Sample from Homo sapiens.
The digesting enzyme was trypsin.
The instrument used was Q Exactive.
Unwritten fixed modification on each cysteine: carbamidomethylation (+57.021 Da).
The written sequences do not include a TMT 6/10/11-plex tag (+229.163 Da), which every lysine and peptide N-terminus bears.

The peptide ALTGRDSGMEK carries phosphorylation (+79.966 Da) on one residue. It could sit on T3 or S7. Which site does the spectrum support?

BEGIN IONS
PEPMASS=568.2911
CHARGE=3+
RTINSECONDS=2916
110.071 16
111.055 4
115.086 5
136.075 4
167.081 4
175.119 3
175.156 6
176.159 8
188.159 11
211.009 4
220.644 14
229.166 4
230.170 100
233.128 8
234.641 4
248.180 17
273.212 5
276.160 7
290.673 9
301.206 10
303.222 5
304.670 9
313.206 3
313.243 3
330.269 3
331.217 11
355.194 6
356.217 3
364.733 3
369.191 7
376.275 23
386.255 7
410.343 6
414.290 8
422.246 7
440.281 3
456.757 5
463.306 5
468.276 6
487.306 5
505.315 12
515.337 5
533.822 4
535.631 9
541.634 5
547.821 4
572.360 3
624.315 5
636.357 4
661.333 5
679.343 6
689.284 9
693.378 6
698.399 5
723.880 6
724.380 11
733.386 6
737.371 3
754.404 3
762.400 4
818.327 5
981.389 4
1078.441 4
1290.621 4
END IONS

The assignment to S7 agrees with b5++ at 364.733, b6++ at 422.246 and b3 at 515.337, while the assignment to T3 does not. The location is S7: ALTGRDS(ph)GMEK.

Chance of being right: 99%
Assigned peaks: 230.170: intact tag; 273.212: a1; 301.206: b1; 356.217: b5-NH3++; 364.733: b5++; 376.275: y1; 414.290: b2; 422.246: b6++; 456.757: b7-H3PO4++; 487.306: y2-H2O; 505.315: y2; 515.337: b3; 535.631: p-H3PO4+++; 572.360: b4; 636.357: y3; 693.378: y4; 762.400: y5-H3PO4